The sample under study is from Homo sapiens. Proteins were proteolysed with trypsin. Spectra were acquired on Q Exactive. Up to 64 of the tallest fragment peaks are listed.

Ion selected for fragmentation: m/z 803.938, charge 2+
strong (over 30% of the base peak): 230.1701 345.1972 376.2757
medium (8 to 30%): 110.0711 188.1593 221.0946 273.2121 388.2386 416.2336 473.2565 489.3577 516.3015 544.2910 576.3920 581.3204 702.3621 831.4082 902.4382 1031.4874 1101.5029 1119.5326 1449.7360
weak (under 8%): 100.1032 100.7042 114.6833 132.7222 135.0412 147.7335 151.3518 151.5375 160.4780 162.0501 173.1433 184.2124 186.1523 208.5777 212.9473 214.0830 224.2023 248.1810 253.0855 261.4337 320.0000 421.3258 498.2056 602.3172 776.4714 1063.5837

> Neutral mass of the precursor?
Applying (m/z − 1.00728) × 2 yields 1605.861 Da.

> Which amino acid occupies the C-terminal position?
Lysine, symbol K.

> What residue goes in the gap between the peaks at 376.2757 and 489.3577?
Delta = 113.0820; match: leucine or isoleucine (L/I) (residue mass 113.0841).

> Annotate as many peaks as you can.
230.1701 -> cleaved tag | 345.1972 -> b1 | 376.2757 -> y1 | 388.2386 -> a2 | 416.2336 -> b2 | 473.2565 -> b3 | 489.3577 -> y2 | 516.3015 -> a4 | 544.2910 -> b4 | 576.3920 -> y3 | 702.3621 -> b6 | 776.4714 -> y5 | 831.4082 -> b7 | 902.4382 -> b8 | 1031.4874 -> b9 | 1063.5837 -> y8

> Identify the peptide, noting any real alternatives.
1. (tmt)-DAGAGTEAESLK(tmt), firm, 99%

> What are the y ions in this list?
y1, y2, y3, y5 and y8.

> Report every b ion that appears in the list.
b1, b2, b3, b4, b6, b7, b8 and b9.

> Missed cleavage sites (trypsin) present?
No missed cleavages.